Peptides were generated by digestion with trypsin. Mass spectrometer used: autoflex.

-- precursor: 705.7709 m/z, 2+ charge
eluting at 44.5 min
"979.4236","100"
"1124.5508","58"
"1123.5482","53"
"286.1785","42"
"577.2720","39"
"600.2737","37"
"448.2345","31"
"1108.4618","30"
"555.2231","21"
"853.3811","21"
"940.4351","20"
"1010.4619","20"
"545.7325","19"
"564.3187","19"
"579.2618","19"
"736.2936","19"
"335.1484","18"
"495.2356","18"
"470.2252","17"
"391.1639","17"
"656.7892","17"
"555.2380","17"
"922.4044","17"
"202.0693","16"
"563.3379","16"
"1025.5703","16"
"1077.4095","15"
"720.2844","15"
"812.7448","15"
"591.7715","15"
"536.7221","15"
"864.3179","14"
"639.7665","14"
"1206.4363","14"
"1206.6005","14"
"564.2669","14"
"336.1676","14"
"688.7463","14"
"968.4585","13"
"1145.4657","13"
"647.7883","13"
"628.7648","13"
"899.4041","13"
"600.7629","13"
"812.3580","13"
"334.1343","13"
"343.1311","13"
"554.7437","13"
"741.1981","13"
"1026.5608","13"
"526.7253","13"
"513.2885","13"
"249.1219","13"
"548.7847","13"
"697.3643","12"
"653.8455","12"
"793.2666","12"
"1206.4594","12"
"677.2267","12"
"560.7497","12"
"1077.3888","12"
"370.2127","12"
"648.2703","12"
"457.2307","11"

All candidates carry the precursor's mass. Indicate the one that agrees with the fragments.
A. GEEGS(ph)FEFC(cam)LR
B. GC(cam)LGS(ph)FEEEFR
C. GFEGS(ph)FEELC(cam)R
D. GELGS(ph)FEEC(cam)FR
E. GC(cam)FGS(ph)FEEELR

The answer is GFEGS(ph)FEELC(cam)R, option C. b and y ions matched in the spectrum: 1 for A, 0 for B, 8 for C, 0 for D and 0 for E.

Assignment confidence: 0.99
Fragment matches:
b3 334.13
y2 335.15
b4 391.16
y3 448.23
y9-H3PO4++ 554.74
y4 577.27
parent-H3PO4++ 656.79
b7-H3PO4 736.29
y6 853.38
y7-H3PO4 922.40
y8-H3PO4 979.42
y8 1077.41
y9-H3PO4 1108.46
y9 1206.46